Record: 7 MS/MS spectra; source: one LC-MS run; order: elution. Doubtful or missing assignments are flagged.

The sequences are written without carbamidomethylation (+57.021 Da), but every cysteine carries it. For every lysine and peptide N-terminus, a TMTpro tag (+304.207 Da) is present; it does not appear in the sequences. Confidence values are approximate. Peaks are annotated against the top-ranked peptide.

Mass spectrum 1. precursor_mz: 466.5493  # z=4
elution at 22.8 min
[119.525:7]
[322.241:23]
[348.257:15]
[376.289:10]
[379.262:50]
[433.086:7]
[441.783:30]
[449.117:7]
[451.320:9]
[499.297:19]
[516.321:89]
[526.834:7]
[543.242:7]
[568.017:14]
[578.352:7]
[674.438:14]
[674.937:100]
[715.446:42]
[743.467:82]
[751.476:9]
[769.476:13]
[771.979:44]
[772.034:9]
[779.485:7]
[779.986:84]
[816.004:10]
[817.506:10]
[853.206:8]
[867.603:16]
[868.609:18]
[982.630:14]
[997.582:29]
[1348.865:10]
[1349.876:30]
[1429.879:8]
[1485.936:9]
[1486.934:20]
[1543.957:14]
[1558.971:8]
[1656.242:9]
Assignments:
379.262	c1
441.783	c5++
451.320	y1
499.297	b2
516.321	c2
674.438	y6-NH3++
674.937	z6++
715.446	c7++
743.467	z7++
751.476	y7++
769.476	c4
867.603	z2
868.609	z2+H
982.630	z3
997.582	c6
1348.865	z6
1349.876	z6+H
1429.879	c7
1485.936	z7
1486.934	z7+H
Top hit: GHRPLDKK (very high)
Formula: C65[13C]21H146N18[15N]6O20 | Error: +0.5 ppm

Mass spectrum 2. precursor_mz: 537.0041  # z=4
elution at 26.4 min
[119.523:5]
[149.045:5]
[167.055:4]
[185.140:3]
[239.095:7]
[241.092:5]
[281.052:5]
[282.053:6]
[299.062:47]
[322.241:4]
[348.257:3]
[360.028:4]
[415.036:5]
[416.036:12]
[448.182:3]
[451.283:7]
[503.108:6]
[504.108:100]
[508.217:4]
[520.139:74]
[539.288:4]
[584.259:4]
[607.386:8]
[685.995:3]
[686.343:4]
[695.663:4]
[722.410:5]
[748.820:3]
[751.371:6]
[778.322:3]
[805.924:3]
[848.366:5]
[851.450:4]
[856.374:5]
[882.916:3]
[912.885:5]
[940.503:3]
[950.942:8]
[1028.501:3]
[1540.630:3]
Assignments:
451.283	c1
508.217	y8++
607.386	c2
722.410	c3
751.371	c11++
778.322	y14++
848.366	z15++
851.450	c4
856.374	y15++
950.942	c14++
1540.630	z14+H
Top hit: ERDEAGPAPPCMMHSR (high)
Formula: C81[13C]7H142N26[15N]2O28S3 | Error: -0.6 ppm

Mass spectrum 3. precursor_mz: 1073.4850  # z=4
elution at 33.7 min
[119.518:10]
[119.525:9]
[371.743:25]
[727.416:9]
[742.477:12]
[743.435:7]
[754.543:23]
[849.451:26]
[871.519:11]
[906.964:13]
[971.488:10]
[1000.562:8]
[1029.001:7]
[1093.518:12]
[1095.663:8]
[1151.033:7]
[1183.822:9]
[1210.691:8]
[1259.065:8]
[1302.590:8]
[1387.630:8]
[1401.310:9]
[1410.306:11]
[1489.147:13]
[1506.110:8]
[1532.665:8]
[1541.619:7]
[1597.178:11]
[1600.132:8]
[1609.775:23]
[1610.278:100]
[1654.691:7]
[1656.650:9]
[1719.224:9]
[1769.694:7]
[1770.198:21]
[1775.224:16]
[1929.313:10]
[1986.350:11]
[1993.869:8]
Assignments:
371.743	y4++
727.416	c7++
742.477	y4
754.543	c1
849.451	c9++
871.519	y5
906.964	c10++
971.488	c11++
1000.562	y6
1029.001	c12++
1093.518	c13++
1095.663	c4
1151.033	c14++
1183.822	b25+++
1210.691	c5
1259.065	c16++
1302.590	c17++
1489.147	c20++
1506.110	y23++
1532.665	c21++
1541.619	z24++
1597.178	c22++
1654.691	c23++
1656.650	z26++
1719.224	c24++
1769.694	z28++
1770.198	z28++ M+1
1775.224	b25++
1929.313	c28++
Top hit: KEPDDSRDEDEDEDESSEEDSEDEEPPPK (very high)
Formula: C156[13C]21H271N37[15N]6O79 | Error: +1.7 ppm

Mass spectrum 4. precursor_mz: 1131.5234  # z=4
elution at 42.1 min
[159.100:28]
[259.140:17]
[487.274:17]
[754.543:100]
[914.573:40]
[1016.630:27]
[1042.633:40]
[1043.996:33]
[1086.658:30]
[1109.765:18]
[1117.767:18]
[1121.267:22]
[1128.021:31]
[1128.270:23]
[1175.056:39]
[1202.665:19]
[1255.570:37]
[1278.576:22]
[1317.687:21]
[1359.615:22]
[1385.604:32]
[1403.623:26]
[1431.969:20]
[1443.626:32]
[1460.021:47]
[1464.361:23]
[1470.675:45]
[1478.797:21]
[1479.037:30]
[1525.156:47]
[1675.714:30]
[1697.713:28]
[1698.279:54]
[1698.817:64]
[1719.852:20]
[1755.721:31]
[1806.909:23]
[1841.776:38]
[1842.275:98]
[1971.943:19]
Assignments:
159.100	z1
259.140	y2-NH3
487.274	z4
754.543	c1
914.573	c2
1016.630	z6
1042.633	c3
1202.665	c4
1317.687	c5
1359.615	z19++
1478.797	z10+H
1719.852	c8
Top hit: KCQCDELCSYYQSCCTDYTAECKPQVTR (high)
Formula: C169[13C]21H299N45[15N]6O63S6 | Error: +0.7 ppm

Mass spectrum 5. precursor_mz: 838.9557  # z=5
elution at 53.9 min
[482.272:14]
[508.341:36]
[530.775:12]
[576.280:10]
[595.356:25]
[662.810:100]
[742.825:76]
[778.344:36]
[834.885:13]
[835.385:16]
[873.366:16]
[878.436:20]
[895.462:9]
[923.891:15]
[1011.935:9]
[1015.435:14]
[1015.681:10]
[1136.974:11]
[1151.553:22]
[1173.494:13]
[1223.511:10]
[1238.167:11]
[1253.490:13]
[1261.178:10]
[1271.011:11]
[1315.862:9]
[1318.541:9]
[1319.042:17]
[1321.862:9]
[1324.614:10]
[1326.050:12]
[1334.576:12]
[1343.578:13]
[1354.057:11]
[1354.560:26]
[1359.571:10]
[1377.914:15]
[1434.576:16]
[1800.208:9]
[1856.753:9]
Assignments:
482.272	c1
508.341	y2
595.356	c2
662.810	y9++
742.825	y10++
778.344	y11++
834.885	y12++
835.385	y12++ M+1
878.436	b5
895.462	c5
1151.553	b7
1223.511	y19++
1324.614	y9
Top hit: CIDGQCICDDGFTGEDCSQLACPSDCNDQGK (high)
Formula: C153[13C]14H262N44[15N]4O65S6 | Error: +1.8 ppm

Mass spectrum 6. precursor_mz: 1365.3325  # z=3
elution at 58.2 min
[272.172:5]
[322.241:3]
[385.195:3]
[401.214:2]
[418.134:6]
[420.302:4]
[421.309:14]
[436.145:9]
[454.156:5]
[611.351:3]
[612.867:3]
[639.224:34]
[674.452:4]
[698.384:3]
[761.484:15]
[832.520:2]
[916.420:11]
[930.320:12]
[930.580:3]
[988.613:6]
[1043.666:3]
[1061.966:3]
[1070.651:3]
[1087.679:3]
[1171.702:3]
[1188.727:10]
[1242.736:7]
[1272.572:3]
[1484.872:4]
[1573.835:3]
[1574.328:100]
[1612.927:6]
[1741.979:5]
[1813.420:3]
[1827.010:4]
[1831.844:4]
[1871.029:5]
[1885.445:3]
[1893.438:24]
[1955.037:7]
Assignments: no assignments
Top hit: no reliable match

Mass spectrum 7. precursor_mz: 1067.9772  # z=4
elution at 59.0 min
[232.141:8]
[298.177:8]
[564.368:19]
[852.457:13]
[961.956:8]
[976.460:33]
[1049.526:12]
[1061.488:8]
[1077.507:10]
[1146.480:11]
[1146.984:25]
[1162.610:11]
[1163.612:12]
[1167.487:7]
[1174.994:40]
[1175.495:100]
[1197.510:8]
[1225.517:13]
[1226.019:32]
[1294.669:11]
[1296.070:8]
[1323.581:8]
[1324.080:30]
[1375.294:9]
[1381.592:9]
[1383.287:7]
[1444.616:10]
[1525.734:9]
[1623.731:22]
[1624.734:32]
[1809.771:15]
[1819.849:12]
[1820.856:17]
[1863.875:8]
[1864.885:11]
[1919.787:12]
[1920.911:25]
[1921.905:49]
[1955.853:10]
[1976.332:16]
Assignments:
232.141	y2
298.177	int PVT
564.368	c2
852.457	c4
976.460	y10
1049.526	b6
1061.488	z11
1077.507	y11
1162.610	b7
1163.612	b7 M+1
1174.994	y22++
1175.495	y22++ M+1
1225.517	y23++
1226.019	y23++ M+1
1294.669	c8
1323.581	y25++
1525.734	c10
1623.731	b11
1624.734	b11 M+1
1819.849	b13
1820.856	b13 M+1
1920.911	b14
1921.905	b14 M+1
Top hit: IECQDVLDCADPVTPPGECCPVCSQTPGGGNTNFGR (high)
Formula: C168[13C]7H275N49[15N]2O63S5 | Error: +3.2 ppm

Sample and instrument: Organism(s): Homo sapiens. Glycoproteomic profiling of human aortic valve leaflets to study extracellular matrix and proteoglycan (hyalectan) remodeling in calcific aortic valve disease. Control valves from transplant donors were compared with noncalcified and calcified regions of diseased valves, multiplexed by TMTpro labelling with a pooled reference channel. Guanidine HCl extracts of valve leaflets; reduction, alkylation, trypsin/LysC digestion, C18 cleanup, TMTpro 16plex labelling, HILIC-Z glycopeptide enrichment into 16 fractions; nanoLC C18 on Orbitrap Ascend with HCD-alt-EThcD. Sample details: material: aortic valve leaflet; extract: guanidine HCl extract, glycopeptide enriched (HILIC-Z); multiplexed groups: control valve, noncalcified and calcified regions of diseased valve, pooled reference. Protein digestion was performed with trypsin. Which instrument and fragmentation? Orbitrap Ascend and EThcD.